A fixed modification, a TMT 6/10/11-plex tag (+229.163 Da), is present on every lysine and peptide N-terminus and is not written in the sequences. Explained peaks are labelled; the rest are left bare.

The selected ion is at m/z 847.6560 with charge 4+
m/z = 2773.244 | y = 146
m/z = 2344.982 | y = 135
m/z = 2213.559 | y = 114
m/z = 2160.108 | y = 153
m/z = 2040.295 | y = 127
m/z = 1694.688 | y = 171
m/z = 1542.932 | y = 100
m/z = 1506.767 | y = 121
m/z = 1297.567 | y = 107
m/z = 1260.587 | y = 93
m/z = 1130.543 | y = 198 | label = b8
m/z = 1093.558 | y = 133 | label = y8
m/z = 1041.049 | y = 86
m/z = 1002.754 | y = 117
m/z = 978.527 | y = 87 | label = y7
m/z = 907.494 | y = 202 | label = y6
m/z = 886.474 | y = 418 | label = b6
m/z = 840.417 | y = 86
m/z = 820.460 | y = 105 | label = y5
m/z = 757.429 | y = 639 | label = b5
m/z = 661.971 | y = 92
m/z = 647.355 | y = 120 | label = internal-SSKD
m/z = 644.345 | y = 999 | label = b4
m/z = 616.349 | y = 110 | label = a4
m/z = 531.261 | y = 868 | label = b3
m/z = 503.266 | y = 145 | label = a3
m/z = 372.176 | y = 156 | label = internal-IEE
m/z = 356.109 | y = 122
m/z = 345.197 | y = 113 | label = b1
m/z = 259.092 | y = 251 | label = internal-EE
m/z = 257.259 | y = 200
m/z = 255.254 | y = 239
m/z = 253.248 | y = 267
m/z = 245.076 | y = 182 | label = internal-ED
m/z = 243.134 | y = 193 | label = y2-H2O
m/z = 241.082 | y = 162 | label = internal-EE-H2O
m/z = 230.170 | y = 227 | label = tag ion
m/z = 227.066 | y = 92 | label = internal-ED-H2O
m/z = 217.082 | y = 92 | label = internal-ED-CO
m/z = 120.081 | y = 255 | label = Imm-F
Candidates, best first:
1. DGEIIEEDEFSLEELMGEDASSKDEL	90%
PTMs: only the fixed ones
Chemical formula: C138[13C]8H229N29[15N]2O58S
Theoretical neutral mass: 3386.5853 Da
Explained intensity: 70%
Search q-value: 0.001
Taxon: Pisum sativum

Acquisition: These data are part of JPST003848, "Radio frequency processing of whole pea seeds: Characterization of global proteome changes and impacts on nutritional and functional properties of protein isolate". Source organism: Lathyrus oleraceus subsp. oleraceus. Conditions of this sample: material: seed protein isolate. Digestion enzyme: trypsin. Tandem mass spectra were obtained on Q Exactive.